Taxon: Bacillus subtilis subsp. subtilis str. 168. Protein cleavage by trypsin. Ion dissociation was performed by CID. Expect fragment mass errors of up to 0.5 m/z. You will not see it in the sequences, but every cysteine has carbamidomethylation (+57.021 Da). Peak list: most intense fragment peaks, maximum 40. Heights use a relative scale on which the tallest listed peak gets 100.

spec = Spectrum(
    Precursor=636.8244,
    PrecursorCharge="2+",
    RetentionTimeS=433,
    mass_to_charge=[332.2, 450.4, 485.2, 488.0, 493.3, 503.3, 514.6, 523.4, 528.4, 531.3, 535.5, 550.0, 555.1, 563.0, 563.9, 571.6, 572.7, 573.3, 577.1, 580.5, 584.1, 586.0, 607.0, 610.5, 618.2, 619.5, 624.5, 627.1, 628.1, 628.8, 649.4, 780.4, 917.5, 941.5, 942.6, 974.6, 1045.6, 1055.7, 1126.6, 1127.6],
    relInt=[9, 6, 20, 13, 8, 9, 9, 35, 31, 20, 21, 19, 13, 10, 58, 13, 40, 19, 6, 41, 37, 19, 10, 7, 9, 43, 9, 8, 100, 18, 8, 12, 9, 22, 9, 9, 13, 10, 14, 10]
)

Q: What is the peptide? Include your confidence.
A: INAGHRYENAK (very strong)

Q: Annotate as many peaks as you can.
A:
mz,ion
332.2,y3
450.4,y7-H2O²⁺
488.0,y8²⁺
493.3,b5
523.4,y9²⁺
528.4,b9²⁺
563.9,b10²⁺
580.5,y10²⁺
624.5,y5
628.1,precursor-H2O²⁺
649.4,b6
780.4,y6
917.5,y7
941.5,b8
942.6,b8 iso1
974.6,y8
1045.6,y9
1055.7,b9
1126.6,b10
1127.6,b10 iso1

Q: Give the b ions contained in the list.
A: b5, b6, b8, b9 and b10.

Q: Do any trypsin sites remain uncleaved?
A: The chain stayed uncut after R6, which makes 1.

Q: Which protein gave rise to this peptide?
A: Dihydrolipoyl dehydrogenase (pdhD, P21880), residues 59 to 69.